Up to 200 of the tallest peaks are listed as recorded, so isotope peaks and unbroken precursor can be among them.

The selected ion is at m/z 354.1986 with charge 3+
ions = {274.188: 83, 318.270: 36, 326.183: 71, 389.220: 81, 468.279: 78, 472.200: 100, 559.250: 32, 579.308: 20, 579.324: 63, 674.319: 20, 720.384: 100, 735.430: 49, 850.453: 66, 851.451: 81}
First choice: IPDFAKDVR
Certainty: probable
Other possibilities: nothing close
Modifications: none
Monoisotopic mass: 1059.5713 Da
Explained intensity: 28%
Bond coverage: 3 of 8
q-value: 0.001
Identified fragments: 274.19 [y2], 389.22 [y3], 674.32 [internal PDFAKD], 850.45 [y7]

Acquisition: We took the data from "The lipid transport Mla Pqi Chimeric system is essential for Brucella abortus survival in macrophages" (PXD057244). Origin (species): Brucella abortus. Sample conditions: material: cell lysate; extract: Strep-tag affinity pull-down of MpcA (MagStrep XT beads). Digestion: trypsin. Instrument = timsTOF Pro.